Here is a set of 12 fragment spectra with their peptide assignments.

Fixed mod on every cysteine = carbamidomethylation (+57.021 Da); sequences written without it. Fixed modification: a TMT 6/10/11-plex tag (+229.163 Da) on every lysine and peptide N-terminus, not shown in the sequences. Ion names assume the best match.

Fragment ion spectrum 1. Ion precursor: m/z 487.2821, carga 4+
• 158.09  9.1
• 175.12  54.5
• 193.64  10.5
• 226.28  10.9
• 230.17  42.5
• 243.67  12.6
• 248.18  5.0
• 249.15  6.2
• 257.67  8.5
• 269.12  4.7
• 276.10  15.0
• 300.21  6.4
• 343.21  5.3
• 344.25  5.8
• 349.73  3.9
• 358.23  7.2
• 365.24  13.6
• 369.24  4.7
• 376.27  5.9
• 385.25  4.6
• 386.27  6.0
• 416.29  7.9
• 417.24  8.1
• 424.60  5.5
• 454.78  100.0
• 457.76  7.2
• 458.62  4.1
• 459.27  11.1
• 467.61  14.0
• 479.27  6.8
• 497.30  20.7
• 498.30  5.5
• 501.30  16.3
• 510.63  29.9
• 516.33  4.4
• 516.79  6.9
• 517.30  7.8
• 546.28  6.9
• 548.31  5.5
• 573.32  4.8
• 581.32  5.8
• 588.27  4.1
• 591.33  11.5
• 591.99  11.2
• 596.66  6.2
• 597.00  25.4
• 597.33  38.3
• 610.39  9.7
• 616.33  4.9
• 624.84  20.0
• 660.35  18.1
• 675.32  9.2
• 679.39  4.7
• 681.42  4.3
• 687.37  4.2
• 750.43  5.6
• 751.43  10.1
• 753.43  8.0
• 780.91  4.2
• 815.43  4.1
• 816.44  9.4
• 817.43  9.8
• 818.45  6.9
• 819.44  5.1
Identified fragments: y1 +R (175.12), y3 +IE (417.24), y4 +E (546.28), y5 +E (675.32), y6++ +K (516.79), y7++ +E (581.32), y8++ +S (624.84), y9++ +A (660.35), y11++ +QI (780.91), b1 +R (386.27), b1++ (193.64), b2++ +Q (257.67), b4++ +IA (349.73), b6++ +SE (457.76), b7+++ +K (424.60), b8+++ +E (467.61), b9+++ +E (510.63), b10+++ +I (548.31), b11+++ +E (591.33), y1-NH3 (158.09), y8-NH3++ (616.33), b2-NH3 (497.30), b2-NH3++ (249.15), b3-NH3 (610.39), b4-NH3 (681.42), whole tag (230.17), y6++ 13C (517.30)
Candidate peptides: {"RQIASEKEEIER": "high, 99%"}
PTMs: only the fixed ones
Chemical formula: C77[13C]8H146N22[15N]2O27
Error: -0.3 ppm
Neutral mass: 1945.099 Da
Order taken from the database: none

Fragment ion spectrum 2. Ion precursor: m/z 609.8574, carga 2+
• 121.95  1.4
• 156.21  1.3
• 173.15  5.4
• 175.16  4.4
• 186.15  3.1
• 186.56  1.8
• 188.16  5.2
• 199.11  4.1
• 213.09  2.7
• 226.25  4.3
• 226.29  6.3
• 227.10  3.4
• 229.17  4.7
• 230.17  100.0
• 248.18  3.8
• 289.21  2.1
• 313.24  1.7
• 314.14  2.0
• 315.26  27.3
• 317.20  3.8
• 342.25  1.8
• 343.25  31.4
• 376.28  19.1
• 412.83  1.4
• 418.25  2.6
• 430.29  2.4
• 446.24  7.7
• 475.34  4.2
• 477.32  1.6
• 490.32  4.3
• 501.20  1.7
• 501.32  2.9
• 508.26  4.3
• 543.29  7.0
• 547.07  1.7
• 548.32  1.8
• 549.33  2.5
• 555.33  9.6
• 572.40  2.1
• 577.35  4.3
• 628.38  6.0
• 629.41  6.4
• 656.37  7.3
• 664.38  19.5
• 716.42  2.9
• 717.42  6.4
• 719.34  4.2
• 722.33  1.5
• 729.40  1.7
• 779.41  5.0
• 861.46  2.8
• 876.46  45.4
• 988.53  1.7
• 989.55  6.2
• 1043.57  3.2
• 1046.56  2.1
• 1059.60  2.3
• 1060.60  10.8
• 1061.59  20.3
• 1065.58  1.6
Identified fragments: y1 +K (376.28), y2 +N (490.32), y3 +S (577.35), y4 +S (664.38), y5 +D (779.41), y6 +P (876.46), b1 +L (343.25), b3 +PD (555.33), b5 +SS (729.40), a1 (315.26), int PDSSN (501.20), whole tag (230.17)
Candidate peptides: {"LPDSSNK": "high, 99%"}
PTMs: only the fixed ones
Chemical formula: C47[13C]8H93N11[15N]2O17
Error: -1.6 ppm
Neutral mass: 1217.700 Da
Order taken from the database: none

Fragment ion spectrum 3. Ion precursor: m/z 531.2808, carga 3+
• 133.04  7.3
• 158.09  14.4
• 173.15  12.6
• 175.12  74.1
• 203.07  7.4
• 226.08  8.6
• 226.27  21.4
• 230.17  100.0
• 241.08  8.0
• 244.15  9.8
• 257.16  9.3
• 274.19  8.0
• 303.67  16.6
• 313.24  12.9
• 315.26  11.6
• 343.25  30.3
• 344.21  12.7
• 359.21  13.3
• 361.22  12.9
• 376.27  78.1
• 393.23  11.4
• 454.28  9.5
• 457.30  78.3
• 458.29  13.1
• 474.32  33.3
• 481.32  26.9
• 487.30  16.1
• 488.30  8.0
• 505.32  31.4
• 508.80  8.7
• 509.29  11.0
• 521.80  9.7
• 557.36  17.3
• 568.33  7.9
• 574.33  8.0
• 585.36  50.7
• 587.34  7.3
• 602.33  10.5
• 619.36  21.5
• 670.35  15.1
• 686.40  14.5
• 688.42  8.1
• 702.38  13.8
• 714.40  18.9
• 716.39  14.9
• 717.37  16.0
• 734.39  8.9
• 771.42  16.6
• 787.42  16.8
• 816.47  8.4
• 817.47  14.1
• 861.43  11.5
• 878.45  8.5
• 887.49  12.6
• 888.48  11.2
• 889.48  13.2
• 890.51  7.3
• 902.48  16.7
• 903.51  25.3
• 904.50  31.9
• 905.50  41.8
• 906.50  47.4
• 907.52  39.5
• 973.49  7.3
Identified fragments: y1 +K (376.27), y2 +E (505.32), y3 +N (619.36), y4 +D (734.39), b1 +L (343.25), b2 +N (457.30), b3 +Q (585.36), b4 +E (714.40), b5 +G (771.42), y2-H2O (487.30), y2-NH3 (488.30), y3-NH3 (602.33), y4-NH3 (717.37), y6-NH3 (861.43), b3-NH3 (568.33), a1 (315.26), a3 (557.36), a4 (686.40), whole tag (230.17)
Candidate peptides: {"LNQEGSDNEK": "high, 99%"}
PTMs: only the fixed ones
Chemical formula: C60[13C]8H112N16[15N]2O25
Error: -3.1 ppm
Neutral mass: 1590.821 Da
Order taken from the database: none

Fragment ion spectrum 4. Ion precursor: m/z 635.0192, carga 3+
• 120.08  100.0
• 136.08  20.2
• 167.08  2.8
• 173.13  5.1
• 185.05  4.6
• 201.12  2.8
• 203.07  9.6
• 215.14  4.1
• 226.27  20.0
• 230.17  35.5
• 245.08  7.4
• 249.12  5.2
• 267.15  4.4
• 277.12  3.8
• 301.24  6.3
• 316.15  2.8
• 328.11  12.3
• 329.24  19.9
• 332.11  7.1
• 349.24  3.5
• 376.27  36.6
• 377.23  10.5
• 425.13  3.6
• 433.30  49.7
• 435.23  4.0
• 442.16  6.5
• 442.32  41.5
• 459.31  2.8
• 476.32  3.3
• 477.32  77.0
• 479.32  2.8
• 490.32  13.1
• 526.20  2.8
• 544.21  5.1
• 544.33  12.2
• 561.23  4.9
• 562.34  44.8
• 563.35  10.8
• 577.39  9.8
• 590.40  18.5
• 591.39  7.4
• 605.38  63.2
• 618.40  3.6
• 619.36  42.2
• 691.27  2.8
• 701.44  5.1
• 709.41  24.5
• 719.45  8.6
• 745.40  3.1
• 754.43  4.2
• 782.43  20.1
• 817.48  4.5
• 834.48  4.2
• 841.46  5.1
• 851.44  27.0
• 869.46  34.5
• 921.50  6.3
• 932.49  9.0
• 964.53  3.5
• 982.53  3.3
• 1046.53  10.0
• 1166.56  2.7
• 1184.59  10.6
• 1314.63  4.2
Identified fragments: y1 +K (376.27), y2 +T (477.32), y3 +I (590.40), y4 +E (719.45), y5 +D (834.48), y6 +S (921.50), b2 +FL (490.32), b3 +E (619.36), b4 +Y (782.43), b5 +S (869.46), b8 +ISD (1184.59), y2-H2O (459.31), y4-H2O (701.44), b5-H2O (851.44), b6-H2O (964.53), a1 (349.24), a4 (754.43), a5 (841.46), int SI-CO (173.13), int SD-H2O (185.05), int SI (201.12), int SD (203.07), int IT (215.14), int DE (245.08), int ISD (316.15), int SDE (332.11), imm F (120.08), imm Y (136.08), whole tag (230.17)
Candidate peptides: {"FLEYSISDEITK": "high, 99%"}
PTMs: only the fixed ones
Chemical formula: C82[13C]8H141N15[15N]2O27
Error: -1.8 ppm
Neutral mass: 1902.036 Da
Order taken from the database: F1-L2

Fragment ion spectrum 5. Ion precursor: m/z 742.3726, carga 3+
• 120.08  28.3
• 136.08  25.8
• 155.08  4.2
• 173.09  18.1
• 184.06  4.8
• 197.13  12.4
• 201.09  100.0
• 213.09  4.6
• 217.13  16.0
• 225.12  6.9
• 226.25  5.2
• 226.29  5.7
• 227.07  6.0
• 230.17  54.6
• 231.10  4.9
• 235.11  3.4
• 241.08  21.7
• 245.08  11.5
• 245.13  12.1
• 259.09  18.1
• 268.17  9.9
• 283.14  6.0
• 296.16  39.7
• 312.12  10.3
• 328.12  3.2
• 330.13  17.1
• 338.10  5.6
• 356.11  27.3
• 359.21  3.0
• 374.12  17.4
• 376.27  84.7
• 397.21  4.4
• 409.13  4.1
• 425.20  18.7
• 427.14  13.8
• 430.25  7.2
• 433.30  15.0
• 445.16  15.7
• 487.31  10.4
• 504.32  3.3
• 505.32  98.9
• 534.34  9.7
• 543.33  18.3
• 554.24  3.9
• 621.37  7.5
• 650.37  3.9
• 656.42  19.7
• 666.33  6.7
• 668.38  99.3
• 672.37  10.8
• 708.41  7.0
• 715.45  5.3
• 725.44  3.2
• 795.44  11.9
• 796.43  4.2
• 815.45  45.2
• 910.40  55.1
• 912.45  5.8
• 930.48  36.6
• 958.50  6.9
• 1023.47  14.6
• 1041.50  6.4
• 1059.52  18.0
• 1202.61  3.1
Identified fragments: y1 +K (376.27), y2 +G (433.30), y3 +T (534.34), y4 +S (621.37), y5 +S (708.41), y6 +S (795.44), y7 +Y (958.50), y9 +PF (1202.61), b4 (666.33), b6 +ED (910.40), b7 +I (1023.47), int EED-H2O (356.11), int EED (374.12), imm F (120.08), imm Y (136.08), whole tag (230.17)
Candidate peptides: {"SYGEEDIPFYSSSTGK": "high, 99%"}
PTMs: only the fixed ones
Chemical formula: C94[13C]8H151N19[15N]2O34
Error: +0.8 ppm
Neutral mass: 2224.096 Da
Order taken from the database: S1-E4, E5-D6, P8-F9

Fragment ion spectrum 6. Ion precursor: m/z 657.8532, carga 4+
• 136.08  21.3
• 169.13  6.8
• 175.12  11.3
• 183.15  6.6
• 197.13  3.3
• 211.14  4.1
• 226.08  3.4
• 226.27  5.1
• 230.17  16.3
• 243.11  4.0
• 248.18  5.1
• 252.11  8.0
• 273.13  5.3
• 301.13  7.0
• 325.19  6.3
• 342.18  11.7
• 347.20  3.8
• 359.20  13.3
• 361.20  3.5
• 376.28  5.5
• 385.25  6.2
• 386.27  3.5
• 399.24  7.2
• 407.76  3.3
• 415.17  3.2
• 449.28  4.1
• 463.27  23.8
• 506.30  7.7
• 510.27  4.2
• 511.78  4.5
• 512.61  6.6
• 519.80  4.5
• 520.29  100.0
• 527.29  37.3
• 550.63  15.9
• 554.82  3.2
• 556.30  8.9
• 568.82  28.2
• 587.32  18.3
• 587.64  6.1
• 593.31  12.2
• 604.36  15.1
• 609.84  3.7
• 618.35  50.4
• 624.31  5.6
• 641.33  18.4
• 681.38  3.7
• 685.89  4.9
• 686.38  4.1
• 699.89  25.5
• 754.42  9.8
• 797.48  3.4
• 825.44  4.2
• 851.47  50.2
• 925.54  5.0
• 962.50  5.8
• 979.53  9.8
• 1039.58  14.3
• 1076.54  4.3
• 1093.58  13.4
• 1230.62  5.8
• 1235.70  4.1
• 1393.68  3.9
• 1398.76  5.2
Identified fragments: y1 +R (175.12), y3 +PS (359.20), y5 +PA (527.29), y6 +N (641.33), y7 +L (754.42), y8 +P (851.47), y9 +Q (979.53), y10 +N (1093.58), y11 +H (1230.62), y12 +Y (1393.68), b1 +R (386.27), b6 (797.48), b6++ (399.24), b7 +Q (925.54), b7++ (463.27), b8 +N (1039.58), b8++ (520.29), b9++ +P (568.82), b10 +V (1235.70), b10++ (618.35), b11 +Y (1398.76), b11++ (699.89), b12+++ +H (512.61), b13++ +N (825.44), b13+++ (550.63), b14+++ +Q (593.31), y3-NH3 (342.18), y5-NH3 (510.27), y6-NH3 (624.31), y9-NH3 (962.50), y10-NH3 (1076.54), b5-NH3 (681.38), b8-NH3++ (511.78), b10-NH3++ (609.84), int PV-CO (169.13), int PL-CO (183.15), int PV (197.13), int PL (211.14), int QN (243.11), int HN (252.11), int YH-CO (273.13), int YH (301.13), int PLN (325.19), int YHN (415.17), imm Y (136.08), whole tag (230.17)
Candidate peptides: {"RPAGSVQNPVYHNQPLNPAPSR": "high, 99%"}
PTMs: only the fixed ones
Chemical formula: C112[13C]4H183N36[15N]O33
Error: -1.8 ppm
Neutral mass: 2627.384 Da
Order taken from the database: P2-V6, P18-A19, P20-S21

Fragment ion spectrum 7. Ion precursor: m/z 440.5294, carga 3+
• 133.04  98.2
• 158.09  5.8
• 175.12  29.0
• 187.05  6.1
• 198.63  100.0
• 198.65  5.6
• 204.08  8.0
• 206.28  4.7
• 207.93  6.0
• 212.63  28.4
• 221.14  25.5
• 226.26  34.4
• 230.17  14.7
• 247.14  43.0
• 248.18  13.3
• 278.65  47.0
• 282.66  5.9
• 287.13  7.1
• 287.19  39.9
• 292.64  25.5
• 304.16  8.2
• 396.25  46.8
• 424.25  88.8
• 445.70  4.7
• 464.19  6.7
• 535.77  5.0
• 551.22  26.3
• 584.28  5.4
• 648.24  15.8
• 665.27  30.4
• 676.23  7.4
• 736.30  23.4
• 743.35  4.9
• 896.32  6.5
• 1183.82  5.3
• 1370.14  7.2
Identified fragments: y1 +R (175.12), y2 +E (304.16), y3 +C (464.19), y4 +S (551.22), y5 +N (665.27), y6 +A (736.30), b1 +G (287.19), b2 +H (424.25), b2++ (212.63), b3 +C (584.28), b3++ (292.64), y1-NH3 (158.09), y2-NH3 (287.13), y5-NH3 (648.24), a2 (396.25), imm C(cam) (133.04), whole tag (230.17)
Candidate peptides: {"GHCANSCER": "high, 99%"}
PTMs: only the fixed ones
Chemical formula: C47[13C]4H83N18[15N]O18S2
Error: -3.5 ppm
Neutral mass: 1318.566 Da
Order taken from the database: none

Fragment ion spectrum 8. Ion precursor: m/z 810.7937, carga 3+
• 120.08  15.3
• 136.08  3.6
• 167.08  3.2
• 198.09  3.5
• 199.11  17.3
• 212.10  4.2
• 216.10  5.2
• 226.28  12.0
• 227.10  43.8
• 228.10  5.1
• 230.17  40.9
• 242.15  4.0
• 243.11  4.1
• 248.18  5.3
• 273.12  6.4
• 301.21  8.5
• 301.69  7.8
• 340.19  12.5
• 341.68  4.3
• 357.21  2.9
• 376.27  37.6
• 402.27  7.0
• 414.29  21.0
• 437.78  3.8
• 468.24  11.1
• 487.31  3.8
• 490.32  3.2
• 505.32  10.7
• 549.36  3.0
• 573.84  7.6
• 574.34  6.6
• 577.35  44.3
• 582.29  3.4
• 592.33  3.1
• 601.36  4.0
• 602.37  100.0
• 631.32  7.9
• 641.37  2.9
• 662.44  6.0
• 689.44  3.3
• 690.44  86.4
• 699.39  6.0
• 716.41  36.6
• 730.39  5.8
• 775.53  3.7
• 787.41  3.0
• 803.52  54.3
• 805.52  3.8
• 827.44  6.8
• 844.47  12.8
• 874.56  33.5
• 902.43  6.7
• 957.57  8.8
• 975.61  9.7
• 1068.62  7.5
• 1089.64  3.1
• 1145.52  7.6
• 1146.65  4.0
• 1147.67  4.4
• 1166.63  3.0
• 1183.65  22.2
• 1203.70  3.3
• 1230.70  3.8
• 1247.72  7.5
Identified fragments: y1 +K (376.27), y2 +E (505.32), y3 +P (602.37), y3++ (301.69), y4 +N (716.41), y5 +Q (844.47), y8 +PEL (1183.65), y8++ (592.33), b1 +A (301.21), b2 +L (414.29), b3 +Y (577.35), b4 +L (690.44), b5 +I (803.52), b6 +A (874.56), b7 +T (975.61), b8 +N (1089.64), b9 +G (1146.65), b10 +T (1247.72), y2-H2O (487.31), y4-NH3 (699.39), y5-NH3 (827.44), y8-NH3 (1166.63), b10-NH3 (1230.70), a3 (549.36), a4 (662.44), int TN-H2O (198.09), int TP (199.11), int NP (212.10), int TN (216.10), int PE (227.10), int LQ (242.15), int QN (243.11), int TNG (273.12), int PEL (340.19), int PELQ (468.24), int PELQN (582.29), imm Y (136.08), whole tag (230.17)
Candidate peptides: {"ALYLIATNGTPELQNPEK": "high, 99%"}
PTMs: only the fixed ones
Chemical formula: C104[13C]8H182N24[15N]2O33
Error: +0.9 ppm
Neutral mass: 2429.359 Da
Order taken from the database: P11-L13

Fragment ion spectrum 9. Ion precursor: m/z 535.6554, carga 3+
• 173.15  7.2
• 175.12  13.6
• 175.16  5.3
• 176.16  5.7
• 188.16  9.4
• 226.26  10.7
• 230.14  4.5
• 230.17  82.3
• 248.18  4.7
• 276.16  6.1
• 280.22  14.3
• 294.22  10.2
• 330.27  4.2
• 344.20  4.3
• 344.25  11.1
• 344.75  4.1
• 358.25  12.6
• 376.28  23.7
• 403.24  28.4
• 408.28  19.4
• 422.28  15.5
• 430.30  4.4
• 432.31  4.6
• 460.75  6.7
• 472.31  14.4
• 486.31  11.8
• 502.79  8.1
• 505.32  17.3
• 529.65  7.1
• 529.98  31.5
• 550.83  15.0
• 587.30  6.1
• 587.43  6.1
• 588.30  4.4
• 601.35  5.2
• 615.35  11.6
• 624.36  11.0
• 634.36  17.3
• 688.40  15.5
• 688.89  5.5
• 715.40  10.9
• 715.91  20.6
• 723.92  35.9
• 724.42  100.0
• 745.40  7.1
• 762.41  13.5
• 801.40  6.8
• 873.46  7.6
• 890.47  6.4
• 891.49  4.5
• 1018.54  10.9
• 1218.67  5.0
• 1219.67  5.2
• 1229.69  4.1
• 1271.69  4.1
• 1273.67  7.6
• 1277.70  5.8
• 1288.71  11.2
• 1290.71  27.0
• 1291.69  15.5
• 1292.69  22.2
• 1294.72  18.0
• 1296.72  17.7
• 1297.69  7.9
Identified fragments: y1 +K (376.28), y2 +E (505.32), y3 +E (634.36), y4 +Q (762.41), y5 +Q (890.47), y6 +Q (1018.54), b1 +K (587.43), b1++ (294.22), b2++ +Q (358.25), b3++ +Q (422.28), b4++ +Q (486.31), b5++ +E (550.83), b6 +E (1229.69), b6++ (615.35), y4-NH3 (745.40), y5-NH3 (873.46), parent-NH3+++ (529.98), whole tag (230.17)
Candidate peptides: {"KQQQEEK": "high, 99%"}
PTMs: only the fixed ones
Chemical formula: C61[13C]12H124N15[15N]3O21
Error: -3.6 ppm
Neutral mass: 1603.944 Da
Order taken from the database: none

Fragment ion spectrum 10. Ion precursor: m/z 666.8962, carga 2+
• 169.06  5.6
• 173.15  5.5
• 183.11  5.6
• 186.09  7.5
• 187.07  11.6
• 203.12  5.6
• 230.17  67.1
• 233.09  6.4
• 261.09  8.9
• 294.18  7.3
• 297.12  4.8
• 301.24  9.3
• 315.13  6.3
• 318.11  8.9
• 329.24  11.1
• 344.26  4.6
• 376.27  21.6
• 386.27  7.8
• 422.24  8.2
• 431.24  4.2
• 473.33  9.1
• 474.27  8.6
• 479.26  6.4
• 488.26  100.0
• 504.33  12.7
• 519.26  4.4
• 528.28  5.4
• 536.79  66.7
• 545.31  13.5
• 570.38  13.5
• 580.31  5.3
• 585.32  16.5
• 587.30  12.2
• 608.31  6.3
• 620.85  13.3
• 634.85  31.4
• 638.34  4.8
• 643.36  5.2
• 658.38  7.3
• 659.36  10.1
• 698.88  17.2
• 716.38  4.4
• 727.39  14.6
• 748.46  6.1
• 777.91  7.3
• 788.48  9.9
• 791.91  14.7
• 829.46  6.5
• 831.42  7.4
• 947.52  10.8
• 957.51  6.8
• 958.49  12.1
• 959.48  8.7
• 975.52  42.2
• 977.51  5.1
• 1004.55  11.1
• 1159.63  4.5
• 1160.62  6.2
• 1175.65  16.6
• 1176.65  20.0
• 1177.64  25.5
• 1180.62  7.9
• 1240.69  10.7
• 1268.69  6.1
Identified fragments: y1 +K (376.27), y2 +Q (504.33), y5 +NGL (788.48), y7 +TD (1004.55), b1 +V (329.24), b3 +TD (545.31), b4 +N (659.36), b5 +G (716.38), b6 +L (829.46), b7 +Q (957.51), a1 (301.24), parent-NH3++ (658.38), whole tag (230.17)
Candidate peptides: {"VTDNGLQK": "fairly high, 90%"}
PTMs: only the fixed ones
Chemical formula: C52[13C]8H103N13[15N]2O18
Error: -2.7 ppm
Neutral mass: 1331.778 Da
Order taken from the database: T2-D3

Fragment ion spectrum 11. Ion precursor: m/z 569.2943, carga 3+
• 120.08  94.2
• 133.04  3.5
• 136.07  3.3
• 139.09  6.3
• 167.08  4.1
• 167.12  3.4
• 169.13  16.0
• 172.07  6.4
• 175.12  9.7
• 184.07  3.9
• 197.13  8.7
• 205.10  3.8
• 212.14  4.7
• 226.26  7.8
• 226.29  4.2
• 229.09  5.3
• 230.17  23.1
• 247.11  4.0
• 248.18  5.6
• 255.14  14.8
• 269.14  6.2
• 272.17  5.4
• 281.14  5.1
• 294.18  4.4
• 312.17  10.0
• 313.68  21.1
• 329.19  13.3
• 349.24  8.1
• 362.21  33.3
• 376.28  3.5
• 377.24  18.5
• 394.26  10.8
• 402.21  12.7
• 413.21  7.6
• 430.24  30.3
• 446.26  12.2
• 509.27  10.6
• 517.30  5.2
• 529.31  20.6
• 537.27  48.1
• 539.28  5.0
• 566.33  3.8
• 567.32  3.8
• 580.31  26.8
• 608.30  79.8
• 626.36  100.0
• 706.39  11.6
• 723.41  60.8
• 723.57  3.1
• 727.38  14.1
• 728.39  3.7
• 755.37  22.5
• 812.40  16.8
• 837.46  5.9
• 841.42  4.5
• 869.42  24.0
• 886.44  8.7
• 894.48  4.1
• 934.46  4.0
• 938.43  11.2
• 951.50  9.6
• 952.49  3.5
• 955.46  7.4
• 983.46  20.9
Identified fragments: y1 +R (175.12), y2 +P (272.17), y3 +G (329.19), y4 +T (430.24), y5 +V (529.31), y6 +P (626.36), y6++ (313.68), y7 +P (723.41), y7++ (362.21), y8 +N (837.46), y9 +G (894.48), y10 +G (951.50), b1 +F (377.24), b2 +C (537.27), b3 +A (608.30), b4 +F (755.37), b5 +G (812.40), b6 +G (869.42), b7 +N (983.46), y2-NH3 (255.14), y3-NH3 (312.17), y4-NH3 (413.21), y7-NH3 (706.39), a1 (349.24), a2 (509.27), a3 (580.31), a4 (727.38), a6 (841.42), a7 (955.46), int PV-CO (169.13), int GN (172.07), int PV (197.13), int FG (205.10), int GGN (229.09), int PPV (294.18), imm F (120.08), imm C(cam) (133.04), whole tag (230.17)
Candidate peptides: {"FCAFGGNPPVTGPR": "high, 99%"}
PTMs: only the fixed ones
Chemical formula: C74[13C]4H117N20[15N]O20S
Error: +0.1 ppm
Neutral mass: 1704.861 Da
Order taken from the database: none

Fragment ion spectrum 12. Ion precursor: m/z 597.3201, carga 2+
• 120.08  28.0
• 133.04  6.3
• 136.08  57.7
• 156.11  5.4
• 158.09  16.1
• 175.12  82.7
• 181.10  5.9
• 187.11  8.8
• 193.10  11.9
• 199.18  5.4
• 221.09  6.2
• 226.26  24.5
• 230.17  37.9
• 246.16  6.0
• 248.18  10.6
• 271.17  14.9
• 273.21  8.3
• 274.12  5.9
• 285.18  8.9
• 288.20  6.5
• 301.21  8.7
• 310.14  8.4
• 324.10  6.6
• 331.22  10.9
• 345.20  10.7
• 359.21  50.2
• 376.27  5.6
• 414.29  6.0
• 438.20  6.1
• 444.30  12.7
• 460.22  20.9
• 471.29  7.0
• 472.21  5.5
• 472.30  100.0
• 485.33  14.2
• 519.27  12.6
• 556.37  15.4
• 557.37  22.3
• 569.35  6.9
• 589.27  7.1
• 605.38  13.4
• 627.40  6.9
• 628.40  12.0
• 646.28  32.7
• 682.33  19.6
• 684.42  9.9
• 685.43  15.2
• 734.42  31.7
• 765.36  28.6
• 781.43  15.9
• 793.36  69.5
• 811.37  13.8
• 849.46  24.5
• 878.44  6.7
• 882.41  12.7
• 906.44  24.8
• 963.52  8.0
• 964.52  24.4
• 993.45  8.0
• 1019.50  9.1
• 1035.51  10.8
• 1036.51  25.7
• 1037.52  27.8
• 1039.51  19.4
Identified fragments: y1 +R (175.12), y2 +I (288.20), y5 +GFI (605.38), y6 +E (734.42), b1 +D (345.20), b2 +D (460.22), b3 +E (589.27), b4 +G (646.28), b5 +F (793.36), b6 +I (906.44), y1-NH3 (158.09), y2-NH3 (271.17), a5 (765.36), a6 (878.44), imm F (120.08), whole tag (230.17)
Candidate peptides: {"DDEGFIIR": "high, 99%"}
PTMs: only the fixed ones
Chemical formula: C50[13C]4H85N12[15N]O17
Error: -2.9 ppm
Neutral mass: 1192.626 Da
Order taken from the database: none

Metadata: The sample was taken from Homo sapiens. Proteolytic enzyme: trypsin. How were the spectra acquired? On Orbitrap Fusion, using HCD.